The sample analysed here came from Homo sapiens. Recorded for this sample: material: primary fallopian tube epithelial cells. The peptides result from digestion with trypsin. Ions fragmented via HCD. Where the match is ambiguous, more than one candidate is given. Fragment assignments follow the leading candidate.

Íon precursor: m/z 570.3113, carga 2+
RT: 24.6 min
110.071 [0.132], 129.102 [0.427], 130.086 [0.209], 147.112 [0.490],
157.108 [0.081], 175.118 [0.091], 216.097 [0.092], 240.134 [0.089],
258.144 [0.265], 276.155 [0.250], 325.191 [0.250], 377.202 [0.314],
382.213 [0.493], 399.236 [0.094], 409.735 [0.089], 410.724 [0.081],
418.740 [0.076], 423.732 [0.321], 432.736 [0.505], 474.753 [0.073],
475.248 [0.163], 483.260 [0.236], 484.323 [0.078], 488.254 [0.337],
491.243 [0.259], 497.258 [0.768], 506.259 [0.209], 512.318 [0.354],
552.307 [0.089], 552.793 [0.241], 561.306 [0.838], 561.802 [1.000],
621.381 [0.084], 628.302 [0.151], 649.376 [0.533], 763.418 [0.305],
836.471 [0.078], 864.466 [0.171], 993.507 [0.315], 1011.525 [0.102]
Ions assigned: 147.11 (y_1 +K); 276.16 (y_2 +E); 377.20 (y_3 +T); 491.24 (y_4 +N); 628.30 (y_5 +H); 399.24 (b_3 +REI); 512.32 (b_4 +L); 649.38 (b_5 +H); 325.19 (b_5^2); 763.42 (b_6 +N); 382.21 (b_6^2); 864.47 (b_7 +T); 432.74 (b_7^2); 993.51 (b_8 +E); 497.26 (b_8^2); 129.10 (y_1-H2O); 130.09 (y_1-NH3); 258.14 (y_2-H2O); 423.73 (b_7-H2O^2); 488.25 (b_8-H2O^2); 484.32 (a_4); 621.38 (a_5); 836.47 (a_7); 561.31 (precursor-H2O^2); 561.80 (precursor-NH3^2); 216.10 (internal-NT); 110.07 (imm. H)
Match: REILHNTEK
Match probability: 99%
PTMs: none | Theoretical neutral mass: 1138.6095 Da | Precursor error: -1.2 ppm | Share of listed intensity explained: 85% | Cleavages seen: 6 of 8 | Organism: Homo sapiens | Measured neutral mass: 1138.608 Da